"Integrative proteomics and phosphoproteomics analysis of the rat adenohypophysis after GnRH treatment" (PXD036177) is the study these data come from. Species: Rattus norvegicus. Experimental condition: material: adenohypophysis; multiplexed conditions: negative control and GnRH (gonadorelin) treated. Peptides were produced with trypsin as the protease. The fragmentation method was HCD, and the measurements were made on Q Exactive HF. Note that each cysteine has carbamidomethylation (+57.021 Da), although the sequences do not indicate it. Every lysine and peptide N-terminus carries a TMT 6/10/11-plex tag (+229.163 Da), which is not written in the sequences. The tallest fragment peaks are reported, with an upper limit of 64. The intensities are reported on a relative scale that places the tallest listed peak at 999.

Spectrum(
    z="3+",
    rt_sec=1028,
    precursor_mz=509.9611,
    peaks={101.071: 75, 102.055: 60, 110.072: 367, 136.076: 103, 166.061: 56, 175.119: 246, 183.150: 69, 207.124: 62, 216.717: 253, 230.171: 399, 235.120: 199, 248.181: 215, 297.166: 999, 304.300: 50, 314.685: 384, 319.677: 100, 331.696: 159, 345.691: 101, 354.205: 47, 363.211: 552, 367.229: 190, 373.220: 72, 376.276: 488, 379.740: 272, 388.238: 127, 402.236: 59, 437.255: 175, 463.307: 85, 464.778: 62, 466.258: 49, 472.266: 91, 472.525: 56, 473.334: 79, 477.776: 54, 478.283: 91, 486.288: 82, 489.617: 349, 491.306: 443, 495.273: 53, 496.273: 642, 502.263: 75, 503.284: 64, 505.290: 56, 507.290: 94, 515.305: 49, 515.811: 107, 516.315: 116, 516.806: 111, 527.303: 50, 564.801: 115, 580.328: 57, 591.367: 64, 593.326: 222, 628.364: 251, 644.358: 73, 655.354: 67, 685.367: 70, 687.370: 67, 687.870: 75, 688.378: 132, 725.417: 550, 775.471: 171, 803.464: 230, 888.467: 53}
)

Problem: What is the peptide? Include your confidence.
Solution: HEPPIPHDK (99%)

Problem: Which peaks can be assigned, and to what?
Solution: 376.28 [y1+ +K], 491.31 [y2+ +D], 628.36 [y3+ +H], 314.69 [y3++], 725.42 [y4+ +P], 363.21 [y4++], 516.81 [y7++ +PPI], 367.23 [b1+ +H], 496.27 [b2+ +E], 593.33 [b3+ +P], 297.17 [b3++], 345.69 [b4++ +P], 803.46 [b5+ +I], 402.24 [b5++], 354.21 [y4-H2O++], 775.47 [a5+], 207.12 [PH-CO internal], 235.12 [PH internal], 102.06 [imm. E], 110.07 [imm. H], 230.17 [cleaved tag]